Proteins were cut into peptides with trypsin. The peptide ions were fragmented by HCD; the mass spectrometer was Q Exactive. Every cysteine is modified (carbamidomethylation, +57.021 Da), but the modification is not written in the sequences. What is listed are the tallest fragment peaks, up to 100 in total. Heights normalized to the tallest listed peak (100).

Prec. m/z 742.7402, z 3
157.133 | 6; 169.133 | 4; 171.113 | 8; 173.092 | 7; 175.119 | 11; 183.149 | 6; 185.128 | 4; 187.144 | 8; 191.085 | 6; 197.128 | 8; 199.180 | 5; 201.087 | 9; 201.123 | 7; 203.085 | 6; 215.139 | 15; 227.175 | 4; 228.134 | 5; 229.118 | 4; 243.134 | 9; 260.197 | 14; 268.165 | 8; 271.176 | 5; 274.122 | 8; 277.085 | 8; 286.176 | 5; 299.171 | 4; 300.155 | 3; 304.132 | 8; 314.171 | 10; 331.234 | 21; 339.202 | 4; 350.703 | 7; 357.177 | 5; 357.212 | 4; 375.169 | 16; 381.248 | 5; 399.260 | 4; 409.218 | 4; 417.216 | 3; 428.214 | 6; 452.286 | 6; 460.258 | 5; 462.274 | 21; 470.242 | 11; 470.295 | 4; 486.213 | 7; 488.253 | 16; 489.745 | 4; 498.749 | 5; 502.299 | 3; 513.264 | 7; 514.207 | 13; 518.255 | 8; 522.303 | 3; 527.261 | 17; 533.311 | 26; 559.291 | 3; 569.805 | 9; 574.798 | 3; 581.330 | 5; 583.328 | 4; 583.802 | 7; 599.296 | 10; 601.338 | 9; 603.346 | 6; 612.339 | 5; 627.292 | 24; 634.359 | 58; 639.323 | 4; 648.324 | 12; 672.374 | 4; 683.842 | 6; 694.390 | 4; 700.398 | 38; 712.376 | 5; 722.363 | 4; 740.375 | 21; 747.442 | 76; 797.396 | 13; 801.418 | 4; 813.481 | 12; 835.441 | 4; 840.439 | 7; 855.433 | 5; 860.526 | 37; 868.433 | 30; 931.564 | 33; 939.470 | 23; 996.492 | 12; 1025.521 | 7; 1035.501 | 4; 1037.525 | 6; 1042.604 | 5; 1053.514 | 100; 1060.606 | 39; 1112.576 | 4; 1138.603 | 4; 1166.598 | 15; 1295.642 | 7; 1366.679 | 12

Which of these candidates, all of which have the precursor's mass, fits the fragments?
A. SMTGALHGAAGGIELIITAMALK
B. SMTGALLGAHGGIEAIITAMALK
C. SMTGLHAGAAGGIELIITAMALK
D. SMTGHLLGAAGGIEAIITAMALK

D

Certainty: 99%
Fragment ions: 157.133 int(AI-28), 171.113 int(LG), 173.092 int(TA), 185.128 int(AI), 187.144 int(IT-28), 191.085 a2, 197.128 int(IT-18), 199.180 int(LL-28), 201.087 int(EA), 203.085 int(AM), 215.139 int(IT), 227.175 int(LL), 228.134 int(GGI), 243.134 int(IE), 260.197 y2, 268.165 int(ITA-18), 274.122 int(AMA), 286.176 int(ITA), 299.171 int(AGGI), 300.155 int(GIE), 304.132 int(TAM), 314.171 int(IEA), 331.234 y3, 357.177 int(GGIE), 375.169 int(TAMA), 399.260 int(AIIT), 409.218 int(TGHL), 417.216 int(ITAM), 462.274 y4, 470.242 b10^2+, 486.213 a5, 489.745 b11-18^2+, 498.749 b11^2+, 514.207 b5, 518.255 b12-18^2+, 527.261 b12^2+, 533.311 y5, 574.798 b13-18^2+, 583.802 b13^2+, 599.296 a6, 627.292 b6, 634.359 y6, 639.323 b14-18^2+, 648.324 b14^2+, 683.842 b15^2+, 712.376 a7, 722.363 b7-18, 740.375 b7, 747.442 y7, 797.396 b8, 840.439 a9, 860.526 y8, 868.433 b9, 931.564 y9, 939.470 b10, 996.492 b11, 1025.521 a12, 1035.501 b12-18, 1042.604 y10-18, 1053.514 b12, 1060.606 y10, 1138.603 a13, 1166.598 b13, 1295.642 b14, 1366.679 b15